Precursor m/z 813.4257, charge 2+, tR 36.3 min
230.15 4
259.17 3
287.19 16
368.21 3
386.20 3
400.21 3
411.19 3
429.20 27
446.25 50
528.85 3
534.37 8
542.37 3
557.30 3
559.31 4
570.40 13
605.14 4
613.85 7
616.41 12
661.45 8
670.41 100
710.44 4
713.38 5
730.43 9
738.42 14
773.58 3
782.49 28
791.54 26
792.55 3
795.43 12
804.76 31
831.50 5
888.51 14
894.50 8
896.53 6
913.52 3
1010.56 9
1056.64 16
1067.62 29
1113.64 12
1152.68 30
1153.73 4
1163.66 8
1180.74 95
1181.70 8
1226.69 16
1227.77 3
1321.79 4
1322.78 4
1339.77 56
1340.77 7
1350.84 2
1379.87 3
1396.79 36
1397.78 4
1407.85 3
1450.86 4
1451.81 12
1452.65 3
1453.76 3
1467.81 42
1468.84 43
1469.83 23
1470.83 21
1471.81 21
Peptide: [TMT6plex]-GP[Oxidation]P[Oxidation]GPAGTNGIP[Oxidation]GTR
Match confidence: 75%
Could also be: nothing close
Precursor neutral mass: 1624.837 Da
Fragment ions: 446.25 -> y4, 559.31 -> y5, 616.41 -> y6, 730.43 -> y7, 831.50 -> y8, 888.51 -> y9, 1056.64 -> y11, 528.85 -> y11++, 1113.64 -> y12, 557.30 -> y12++, 1226.69 -> y13, 613.85 -> y13++, 1339.77 -> y14, 670.41 -> y14++, 287.19 -> b1, 400.21 -> b2, 570.40 -> b4, 738.42 -> b6, 795.43 -> b7, 896.53 -> b8, 1010.56 -> b9, 1067.62 -> b10, 1180.74 -> b11, 1350.84 -> b13, 1451.81 -> b14, 429.20 -> y4-NH3, 713.38 -> y7-NH3, 1321.79 -> y14-H2O, 661.45 -> y14-H2O++, 1163.66 -> b11-NH3, 710.44 -> a6, 1152.68 -> a11, 804.76 -> parent-H2O++, 1181.70 -> b11 M+1, 1227.77 -> y13 M+1, 1340.77 -> y14 M+1, 1452.65 -> b14 M+1

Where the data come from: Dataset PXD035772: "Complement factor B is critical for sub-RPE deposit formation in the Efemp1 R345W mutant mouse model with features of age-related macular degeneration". Origin (species): Mus musculus. Whole eyes minus lens; reduction, alkylation, ethanol-chloroform precipitation, trypsin digestion, TMT11 labelling, pooled, high-pH reversed-phase fractionation into 12 fractions, SPS-MS3 on Orbitrap Fusion Lumos. The protease here was trypsin. Run on Orbitrap Fusion Lumos, fragmented with CID. MS2 resolution: low (0.5 m/z tolerance).